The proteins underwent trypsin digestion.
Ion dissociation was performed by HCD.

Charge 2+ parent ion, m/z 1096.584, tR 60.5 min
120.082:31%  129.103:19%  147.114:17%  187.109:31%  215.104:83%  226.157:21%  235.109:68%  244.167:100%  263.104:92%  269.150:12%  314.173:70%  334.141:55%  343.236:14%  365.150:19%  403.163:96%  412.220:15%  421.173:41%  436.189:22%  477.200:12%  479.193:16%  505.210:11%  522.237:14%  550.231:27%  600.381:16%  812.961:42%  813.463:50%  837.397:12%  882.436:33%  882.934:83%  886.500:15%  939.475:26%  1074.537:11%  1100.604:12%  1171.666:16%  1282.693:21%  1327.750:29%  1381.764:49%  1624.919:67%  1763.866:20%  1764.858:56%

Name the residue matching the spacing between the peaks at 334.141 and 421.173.
The separation is 87.032, consistent with serine (S) at residue mass 87.032.

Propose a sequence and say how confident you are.
DFASFPSINLQQMLKEVPK, probability 99%

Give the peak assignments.
imm. F at 120.082 | y1-H2O at 129.103 | y1 at 147.114 | y2-H2O at 226.157 | a2 at 235.109 | y2 at 244.167 | b2 at 263.104 | b3 at 334.141 | y3 at 343.236 | b4-H2O at 403.163 | internal-PSIN at 412.220 | b4 at 421.173 | b5-H2O at 550.231 | y14++ at 812.961 | y14++ iso1 at 813.463 | y15++ at 886.500 | b10-H2O at 1074.537 | y11 at 1327.750 | y14 at 1624.919